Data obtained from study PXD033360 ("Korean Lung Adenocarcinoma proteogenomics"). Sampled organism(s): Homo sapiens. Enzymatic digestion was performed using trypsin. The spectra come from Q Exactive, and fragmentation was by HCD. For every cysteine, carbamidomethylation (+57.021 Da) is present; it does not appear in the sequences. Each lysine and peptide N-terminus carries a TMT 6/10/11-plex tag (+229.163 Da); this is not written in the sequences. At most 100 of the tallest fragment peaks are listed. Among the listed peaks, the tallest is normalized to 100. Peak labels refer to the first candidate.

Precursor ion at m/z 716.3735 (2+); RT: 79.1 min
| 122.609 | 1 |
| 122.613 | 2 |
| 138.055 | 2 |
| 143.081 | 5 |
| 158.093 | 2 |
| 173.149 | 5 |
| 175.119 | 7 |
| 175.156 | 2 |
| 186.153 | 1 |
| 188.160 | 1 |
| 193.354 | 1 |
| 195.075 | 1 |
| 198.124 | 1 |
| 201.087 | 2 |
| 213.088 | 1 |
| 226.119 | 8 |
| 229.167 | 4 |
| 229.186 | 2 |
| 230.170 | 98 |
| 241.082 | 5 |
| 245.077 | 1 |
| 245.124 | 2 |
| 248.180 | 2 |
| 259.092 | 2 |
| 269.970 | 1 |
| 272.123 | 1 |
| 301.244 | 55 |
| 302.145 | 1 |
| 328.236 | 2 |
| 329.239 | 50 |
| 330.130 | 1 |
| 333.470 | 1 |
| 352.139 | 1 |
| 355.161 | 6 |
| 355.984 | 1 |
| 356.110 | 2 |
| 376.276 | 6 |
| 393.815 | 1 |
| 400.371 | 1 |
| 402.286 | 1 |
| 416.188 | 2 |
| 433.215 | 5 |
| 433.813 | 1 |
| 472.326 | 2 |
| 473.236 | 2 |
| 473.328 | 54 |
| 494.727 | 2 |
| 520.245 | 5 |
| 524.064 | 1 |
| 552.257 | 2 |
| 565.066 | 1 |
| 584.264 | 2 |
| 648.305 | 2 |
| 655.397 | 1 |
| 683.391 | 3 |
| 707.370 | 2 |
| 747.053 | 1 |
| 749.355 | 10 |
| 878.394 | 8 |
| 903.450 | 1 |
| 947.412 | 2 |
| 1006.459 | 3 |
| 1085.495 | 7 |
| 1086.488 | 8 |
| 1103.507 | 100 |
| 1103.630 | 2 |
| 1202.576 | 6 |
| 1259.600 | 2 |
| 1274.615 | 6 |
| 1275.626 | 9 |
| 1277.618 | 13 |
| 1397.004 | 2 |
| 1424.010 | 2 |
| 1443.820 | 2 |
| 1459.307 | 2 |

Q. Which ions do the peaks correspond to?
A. [(175.119, "y1 +R"), (433.215, "y5"), (520.245, "y6 +S"), (648.305, "y7 +Q"), (749.355, "y8 +T"), (878.394, "y9 +E"), (1006.459, "y10 +Q"), (1103.507, "y11 +P"), (552.257, "y11++"), (329.239, "b1 +V"), (683.391, "b4 +PQE"), (158.093, "y1-NH3"), (245.124, "y2-NH3"), (302.145, "y3-NH3"), (416.188, "y5-NH3"), (494.727, "y10-H2O++"), (1085.495, "y11-H2O"), (1086.488, "y11-NH3"), (301.244, "a1"), (655.397, "a4"), (707.370, "parent-H2O++"), (198.124, "internal PQ-CO"), (226.119, "internal PQ"), (355.161, "internal PQE"), (584.264, "internal PQETQ"), (230.170, "intact tag")]

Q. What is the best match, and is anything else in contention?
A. VPQETQSGGGSR
Assignment confidence: 99%
Also possible: none in contention

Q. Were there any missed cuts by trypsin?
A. No.

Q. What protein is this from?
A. Latent-transforming growth factor beta-binding protein 1 (LTBP1, Q14766), residues 143 to 154.

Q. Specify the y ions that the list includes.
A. y1, y5, y6, y7, y8, y9, y10 and y11.

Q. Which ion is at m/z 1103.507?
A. m/z 1103.507 is labelled y11, which refers to the last 11 residues (PQETQSGGGSR), charge 1+.